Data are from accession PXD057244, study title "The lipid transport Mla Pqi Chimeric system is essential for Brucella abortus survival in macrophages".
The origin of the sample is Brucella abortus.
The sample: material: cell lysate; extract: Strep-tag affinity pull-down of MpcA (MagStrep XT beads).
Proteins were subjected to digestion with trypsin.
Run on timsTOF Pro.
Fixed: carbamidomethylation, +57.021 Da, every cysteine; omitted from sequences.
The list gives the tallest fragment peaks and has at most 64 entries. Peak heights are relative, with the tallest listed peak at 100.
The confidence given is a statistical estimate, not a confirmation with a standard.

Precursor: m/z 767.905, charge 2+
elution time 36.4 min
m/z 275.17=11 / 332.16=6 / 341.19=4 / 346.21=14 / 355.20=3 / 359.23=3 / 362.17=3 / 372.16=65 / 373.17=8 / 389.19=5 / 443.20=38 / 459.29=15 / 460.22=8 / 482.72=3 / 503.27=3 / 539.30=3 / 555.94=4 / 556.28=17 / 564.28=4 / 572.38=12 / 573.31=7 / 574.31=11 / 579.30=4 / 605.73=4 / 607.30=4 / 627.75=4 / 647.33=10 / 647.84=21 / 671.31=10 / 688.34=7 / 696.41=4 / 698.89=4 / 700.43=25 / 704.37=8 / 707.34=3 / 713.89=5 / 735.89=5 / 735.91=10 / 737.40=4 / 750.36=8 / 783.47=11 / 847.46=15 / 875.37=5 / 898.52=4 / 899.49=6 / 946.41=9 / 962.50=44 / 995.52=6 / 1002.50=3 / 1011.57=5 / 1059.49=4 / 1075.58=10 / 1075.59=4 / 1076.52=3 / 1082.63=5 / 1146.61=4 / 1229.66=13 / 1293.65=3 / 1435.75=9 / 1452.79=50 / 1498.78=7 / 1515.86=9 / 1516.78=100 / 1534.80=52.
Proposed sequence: QLM[Oxidation]ALDM[Oxidation]GALIAGAK (99%)
Mods: oxidation on M3 and oxidation on M7
Calculated mass: 1533.7895 Da
Backbone bonds with an ion: 10 of 14
Protein match: Chaperone protein ClpB (clpB, Q57B27)
Location: 237-251
Measured neutral mass: 1533.795 Da
Order taken from the database: Q1-L2, G8-A9, G13-K15
Peak labels:
m/z 372.16: b3-NH3
m/z 1534.80: precursor
m/z 962.50: y10
m/z 443.20: b4-NH3
m/z 700.43: y8
m/z 556.28: b5-NH3
m/z 847.46: y9
m/z 459.29: y5
m/z 346.21: y4
m/z 1229.66: y13-CH4SO
m/z 572.38: y6
m/z 275.17: y3
m/z 783.47: y9-CH4SO
m/z 671.31: b6-NH3
m/z 647.33: y13^2
m/z 1075.58: y11
m/z 946.41: b9-NH3
m/z 460.22: b4
m/z 573.31: b5
m/z 688.34: b6
m/z 875.37: b8-NH3
m/z 389.19: b3
m/z 1082.63: y12-CH4SO
m/z 1146.61: y12
m/z 1059.49: b10-NH3
m/z 1293.65: y13
m/z 1076.52: b10